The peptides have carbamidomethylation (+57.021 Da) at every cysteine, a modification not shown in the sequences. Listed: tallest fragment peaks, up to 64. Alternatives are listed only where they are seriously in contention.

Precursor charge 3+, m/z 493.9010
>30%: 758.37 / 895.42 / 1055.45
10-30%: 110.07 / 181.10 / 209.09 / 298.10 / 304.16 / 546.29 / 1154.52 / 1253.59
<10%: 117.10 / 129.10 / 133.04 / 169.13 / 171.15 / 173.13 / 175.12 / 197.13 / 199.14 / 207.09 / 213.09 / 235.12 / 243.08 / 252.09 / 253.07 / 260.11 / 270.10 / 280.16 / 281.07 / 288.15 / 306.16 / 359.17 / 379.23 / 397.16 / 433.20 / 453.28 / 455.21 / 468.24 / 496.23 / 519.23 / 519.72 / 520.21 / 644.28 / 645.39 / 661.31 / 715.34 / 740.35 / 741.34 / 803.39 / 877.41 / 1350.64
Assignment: EPVVCHPDLEER (secure, 99%)
PTMs: only the fixed ones; Molecular formula: C62H98N18O22S; Calculated mass: 1478.6824 Da; Mass error: -0.8 ppm; Matched intensity: 85%; Bond coverage: 11 of 11; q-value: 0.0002; Residues the ladder does not order: none
Fragment assignments: [(175.12, "y1 +R"), (304.16, "y2 +E"), (433.20, "y3 +E"), (546.29, "y4 +L"), (661.31, "y5 +D"), (758.37, "y6 +P"), (895.42, "y7 +H"), (1055.45, "y8 +C"), (1154.52, "y9 +V"), (1253.59, "y10 +V"), (1350.64, "y11 +P"), (644.28, "y5-NH3"), (740.35, "y6-H2O"), (741.34, "y6-NH3"), (877.41, "y7-H2O"), (519.23, "y8-H2O++"), (519.72, "y8-NH3++"), (209.09, "b2-H2O"), (169.13, "internal PV-CO"), (171.15, "internal VV-CO"), (197.13, "internal PV"), (199.14, "internal VV"), (213.09, "internal PD"), (235.12, "internal HP"), (260.11, "internal VC"), (270.10, "internal CH-CO"), (298.10, "internal CH"), (359.17, "internal VVC"), (397.16, "internal VCH"), (455.21, "internal PDLE"), (496.23, "internal VVCH"), (110.07, "immonium H"), (133.04, "immonium C(cam)")]

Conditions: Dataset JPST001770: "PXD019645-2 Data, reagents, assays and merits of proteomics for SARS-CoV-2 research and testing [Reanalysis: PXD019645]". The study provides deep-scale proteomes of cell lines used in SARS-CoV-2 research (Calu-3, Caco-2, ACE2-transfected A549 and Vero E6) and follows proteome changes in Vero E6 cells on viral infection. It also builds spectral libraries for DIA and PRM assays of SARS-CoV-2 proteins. Cleaved with trypsin. Measured on Orbitrap Fusion Lumos.